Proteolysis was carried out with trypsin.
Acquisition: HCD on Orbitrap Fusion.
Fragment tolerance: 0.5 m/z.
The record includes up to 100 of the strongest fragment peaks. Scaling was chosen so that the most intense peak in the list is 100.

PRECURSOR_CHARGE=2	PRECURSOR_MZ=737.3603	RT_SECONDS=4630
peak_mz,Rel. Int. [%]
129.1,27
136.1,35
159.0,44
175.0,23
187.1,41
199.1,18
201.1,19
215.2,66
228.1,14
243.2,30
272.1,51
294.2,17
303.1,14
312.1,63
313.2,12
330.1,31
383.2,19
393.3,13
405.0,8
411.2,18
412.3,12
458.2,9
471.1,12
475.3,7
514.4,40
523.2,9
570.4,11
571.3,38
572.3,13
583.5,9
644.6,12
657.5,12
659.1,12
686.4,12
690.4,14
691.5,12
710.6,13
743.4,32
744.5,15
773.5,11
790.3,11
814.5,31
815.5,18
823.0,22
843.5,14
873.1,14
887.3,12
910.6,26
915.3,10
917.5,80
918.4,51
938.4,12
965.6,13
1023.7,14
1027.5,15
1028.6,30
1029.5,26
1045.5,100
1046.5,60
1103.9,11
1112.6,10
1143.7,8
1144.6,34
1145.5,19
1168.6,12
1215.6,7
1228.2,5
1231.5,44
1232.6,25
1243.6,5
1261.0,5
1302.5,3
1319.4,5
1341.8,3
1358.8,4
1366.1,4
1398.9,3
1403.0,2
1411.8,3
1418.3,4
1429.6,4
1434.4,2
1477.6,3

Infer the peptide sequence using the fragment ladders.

Precursor at m/z 737.3603 and 2+, hence neutral mass 1472.706 Da.

y series, read from the C-terminus, starting from water plus a proton (19.018):
y1 175.0: +156.0 = R
y2 272.1: +97.1 = P
y4 571.3: +299.2 = tentatively L/I + W, order unknown
y5 686.4: +115.1 = D
y6 743.4: +57.0 = G
y7 814.5: +71.1 = A
y8 917.5: +103.0 = C
y9 1045.5: +128.0 = K/Q
y10 1144.6: +99.1 = V
y11 1231.5: +86.9 = S
Going from the last y ion to the whole peptide (MH+): 242.2 = tentatively E + L/I, or K/Q + N, order unknown

b series, reading in from the N-terminus, initial value a proton (1.007):
b2 243.2: +242.2 = tentatively E + L/I, or K/Q + N, order unknown
b3 330.1: +86.9 = S

These steps get as far as [242.2]SV(K/Q)CAGD[299.2]PR, leaving the gaps open.

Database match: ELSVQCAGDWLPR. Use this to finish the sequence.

EL accounts for the 242.2 gap (calc. 242.127).
WL accounts for the 299.2 gap (calc. 299.163).
Peptide mass: 1472.708 Da (calculated).

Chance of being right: 0.99
Matched peaks: 1045.5 = y9+, 917.5 = y8+, 215.2 = a2+, 312.1 = b3-H2O+, 1046.5 = y9+ iso1, 272.1 = y2+, 918.4 = y8+ iso1, 159.0 = imm W, 1231.5 = y11+, 571.3 = y4+, 1144.6 = y10+, 743.4 = y6+, 814.5 = y7+, 330.1 = b3+, 243.2 = b2+, 1232.6 = y11+ iso1, 175.0 = y1+, 1145.5 = y10+ iso1, 411.2 = b4-H2O+, 815.5 = y7+ iso1, 744.5 = y6+ iso1, 1027.5 = y9-H2O+, 572.3 = y4+ iso1, 686.4 = y5+, 523.2 = y9++